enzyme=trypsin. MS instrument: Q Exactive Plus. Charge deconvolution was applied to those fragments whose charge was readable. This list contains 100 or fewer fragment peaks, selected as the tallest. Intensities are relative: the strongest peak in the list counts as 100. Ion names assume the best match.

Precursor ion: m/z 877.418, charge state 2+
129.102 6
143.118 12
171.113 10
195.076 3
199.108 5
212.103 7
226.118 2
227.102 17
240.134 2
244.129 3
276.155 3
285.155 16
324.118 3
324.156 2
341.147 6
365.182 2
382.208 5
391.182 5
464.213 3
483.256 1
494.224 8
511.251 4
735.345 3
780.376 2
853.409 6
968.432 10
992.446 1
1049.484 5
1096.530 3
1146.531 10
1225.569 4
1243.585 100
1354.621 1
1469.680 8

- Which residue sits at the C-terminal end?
  The residue is glutamate (E).

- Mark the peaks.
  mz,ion
143.118,a2
171.113,b2
199.108,internal PE-CO
212.103,internal NP
227.102,internal PE
244.129,internal DK
276.155,y2
285.155,b3
324.156,internal PEP
341.147,internal NPE
365.182,b4-NH3
382.208,b4
391.182,y3
464.213,internal PPGPD
483.256,a5
494.224,b5-NH3
511.251,b5
735.345,y13++
780.376,y6
1049.484,y9
1146.531,y10
1225.569,y11-H2O
1243.585,y11
1354.621,y12-H2O
1469.680,y13

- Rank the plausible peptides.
  1. GLNPEPPGPDEFIDKE | confident

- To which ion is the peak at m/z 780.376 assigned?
  m/z 780.376 = y6; the last 6 residues (EFIDKE), charge 1+.

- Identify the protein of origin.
  Elongation factor 2 (fusA, A0A060HQK7), residues 749 to 764.

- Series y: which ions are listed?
  y2, y3, y6, y9, y10, y11 and y13.